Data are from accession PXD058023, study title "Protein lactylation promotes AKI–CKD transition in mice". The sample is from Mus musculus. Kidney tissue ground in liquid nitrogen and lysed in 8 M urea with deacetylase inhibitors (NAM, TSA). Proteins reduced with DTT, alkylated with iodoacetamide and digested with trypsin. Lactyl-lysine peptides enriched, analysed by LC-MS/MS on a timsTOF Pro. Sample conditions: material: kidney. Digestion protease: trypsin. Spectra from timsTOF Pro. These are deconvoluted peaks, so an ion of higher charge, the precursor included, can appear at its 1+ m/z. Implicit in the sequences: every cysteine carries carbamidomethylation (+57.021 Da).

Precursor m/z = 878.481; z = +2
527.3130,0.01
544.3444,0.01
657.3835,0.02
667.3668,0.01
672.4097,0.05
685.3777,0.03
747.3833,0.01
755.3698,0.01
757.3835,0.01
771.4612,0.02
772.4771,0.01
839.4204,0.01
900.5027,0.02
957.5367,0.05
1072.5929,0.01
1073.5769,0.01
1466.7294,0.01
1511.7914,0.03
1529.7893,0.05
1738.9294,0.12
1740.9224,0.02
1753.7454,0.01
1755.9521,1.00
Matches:
  LLEDK[+86.0368]NGEVQNLAVK | 0.90
Mods: hydroxyisobutyrylation on K5; Calculated monoisotopic mass: 1754.9414 Da; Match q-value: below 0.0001; From protein: Cullin-associated NEDD8-dissociated protein 1 (Cand1, Q6ZQ38); Position in protein: 56-70
Peak annotations: y5 544.3444; y6 672.4097; y7 771.4612; y8 900.5027; y9 957.5367; y13 1529.7893; b5 685.3777; y5-NH3 527.3130; y13-H2O 1511.7914; b5-H2O 667.3668; b7-NH3 839.4204; b13-NH3++ 747.3833; a5 657.3835; precursor 1755.9521